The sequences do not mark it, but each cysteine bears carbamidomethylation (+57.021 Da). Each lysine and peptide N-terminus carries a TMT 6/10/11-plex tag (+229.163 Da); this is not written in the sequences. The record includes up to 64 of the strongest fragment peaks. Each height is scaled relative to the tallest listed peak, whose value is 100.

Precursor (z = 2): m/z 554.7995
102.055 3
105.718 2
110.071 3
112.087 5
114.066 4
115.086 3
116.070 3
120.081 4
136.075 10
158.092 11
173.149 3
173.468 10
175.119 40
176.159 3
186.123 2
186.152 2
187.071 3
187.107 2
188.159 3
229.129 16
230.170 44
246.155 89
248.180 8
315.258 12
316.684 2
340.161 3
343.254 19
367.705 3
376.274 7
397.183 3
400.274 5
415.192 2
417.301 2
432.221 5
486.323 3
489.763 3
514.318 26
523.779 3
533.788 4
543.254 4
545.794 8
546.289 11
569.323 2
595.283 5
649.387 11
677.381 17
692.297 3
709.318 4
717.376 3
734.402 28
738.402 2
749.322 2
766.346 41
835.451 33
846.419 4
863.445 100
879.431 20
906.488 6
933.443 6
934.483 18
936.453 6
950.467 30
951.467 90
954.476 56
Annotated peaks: 175.119 [y(1)], 246.155 [y(2)], 432.221 [y(4)], 595.283 [y(5)], 766.346 [y(7)], 343.254 [b(1)], 400.274 [b(2)], 514.318 [b(3)], 677.381 [b(4)], 734.402 [b(5)], 863.445 [b(6)], 934.483 [b(7)], 158.092 [y(1)-17], 229.129 [y(2)-17], 415.192 [y(4)-17], 692.297 [y(6)-17], 749.322 [y(7)-17], 717.376 [b(5)-17], 846.419 [b(6)-17], 315.258 [a(1)], 486.323 [a(3)], 649.387 [a(4)], 835.451 [a(6)], 906.488 [a(7)], 545.794 [precursor-18(2+)], 546.289 [precursor-17(2+)], 187.071 [int GE], 102.055 [Imm-E], 112.087 [Imm-R-17], 136.075 [Imm-Y], 230.170 [intact tag]
Proposed peptide: LGNYGEAR - confident, 99%
Theoretical neutral mass: 1107.5876 Da; Explained intensity: 66%; Bonds covered: 7 of 7; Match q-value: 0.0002; Source protein: Mitochondrial fission 1 protein (CTHT_0030000, G0S8I4); Protein positions: 86-93; Residues whose order the peaks leave open: none

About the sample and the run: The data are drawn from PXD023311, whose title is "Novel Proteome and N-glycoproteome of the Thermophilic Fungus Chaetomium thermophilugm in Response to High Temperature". Organism(s): Thermochaetoides thermophila. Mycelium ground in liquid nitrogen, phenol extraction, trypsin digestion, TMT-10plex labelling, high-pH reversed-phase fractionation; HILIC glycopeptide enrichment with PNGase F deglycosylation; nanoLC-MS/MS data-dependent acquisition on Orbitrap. Sample conditions: strain: CGMCC 3.17990; material: mycelium; medium: CCM medium; time: 3 days growth; temperature: 30, 50 and 55 °C mixed in one TMT set; fraction: 3. Digestion protease: trypsin. Spectra were acquired by HCD fragmentation; the instrument was Q Exactive Plus.